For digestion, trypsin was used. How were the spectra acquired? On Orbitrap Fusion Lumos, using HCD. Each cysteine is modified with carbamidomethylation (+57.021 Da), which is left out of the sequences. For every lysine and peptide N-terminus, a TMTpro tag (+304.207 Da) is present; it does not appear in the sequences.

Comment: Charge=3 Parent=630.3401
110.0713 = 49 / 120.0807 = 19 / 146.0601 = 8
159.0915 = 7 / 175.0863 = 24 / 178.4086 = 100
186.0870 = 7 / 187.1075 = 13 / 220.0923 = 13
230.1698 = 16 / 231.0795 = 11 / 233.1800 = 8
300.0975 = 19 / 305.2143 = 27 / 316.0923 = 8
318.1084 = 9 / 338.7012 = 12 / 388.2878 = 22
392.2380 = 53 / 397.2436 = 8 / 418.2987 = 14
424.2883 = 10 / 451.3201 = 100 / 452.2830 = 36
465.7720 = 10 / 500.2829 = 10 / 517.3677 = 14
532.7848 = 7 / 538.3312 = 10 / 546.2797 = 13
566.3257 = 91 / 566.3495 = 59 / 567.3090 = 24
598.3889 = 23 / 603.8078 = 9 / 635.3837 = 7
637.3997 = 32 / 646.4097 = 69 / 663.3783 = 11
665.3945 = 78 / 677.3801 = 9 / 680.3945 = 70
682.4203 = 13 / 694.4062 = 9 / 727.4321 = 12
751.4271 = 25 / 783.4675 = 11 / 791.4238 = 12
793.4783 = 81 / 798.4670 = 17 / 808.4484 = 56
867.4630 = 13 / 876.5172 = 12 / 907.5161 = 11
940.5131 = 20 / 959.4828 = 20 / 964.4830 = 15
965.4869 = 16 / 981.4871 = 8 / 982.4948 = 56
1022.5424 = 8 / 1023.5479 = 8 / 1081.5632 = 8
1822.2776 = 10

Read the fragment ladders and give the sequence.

The uncharged mass of the precursor at m/z 630.3401 (3+) is 1887.998 Da.

y ions: C-terminus first, starting mass water plus a proton (19.018):
y1 451.3201: +432.3023 = K(+304.21)
y2 566.3495: +115.0294 = D
y3 694.4062: +128.0567 = Q
y4 751.4271: +57.0209 = G
y5 808.4484: +57.0213 = G
y6 907.5161: +99.0677 = V
y7 1022.5424: +115.0263 = D
MH+ minus the last y ion: 866.46 = a stretch that the mass alone does not identify

b ions read from the N-terminal end; the starting point is a proton (1.007):
b1 452.2830: +451.2757 = F with the terminal +304.21
b2 566.3257: +114.0427 = N
b3 665.3945: +99.0688 = V
b? 867.4630: +202.0685 = a gap, perhaps A + M, or D + S
b? 982.4948: +115.0318 = D
b? 1081.5632: +99.0684 = V

Partial sequence: FNV[202.0685 Da]DVGGQDK.

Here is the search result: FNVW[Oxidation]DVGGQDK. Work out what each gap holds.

202.0685: W[Oxidation], 202.074 by calculation
Total: 1887.998 Da calculated, 1887.998 Da from the precursor.

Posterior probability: 90%
Matched peaks: y1 (451.3201) | y2 (566.3495) | y3 (694.4062) | y4 (751.4271) | y5 (808.4484) | y6 (907.5161) | y7 (1022.5424) | b1 (452.2830) | b2 (566.3257) | b3 (665.3945) | b4 (867.4630) | b5 (982.4948) | b6 (1081.5632) | y3-NH3 (677.3801) | y3-H2O 2+ (338.7012) | y5-NH3 (791.4238) | y8-H2O 2+ (603.8078) | b5-H2O (964.4830) | a1 (424.2883) | a2 (538.3312) | a3 (637.3997) | int. GQ (186.0870) | int. W[Oxidation]D (318.1084) | F immonium (120.0807) | W immonium (159.0915) | cleaved tag (305.2143) | b5-H2O M+1 (965.4869) | y7 M+1 (1023.5479)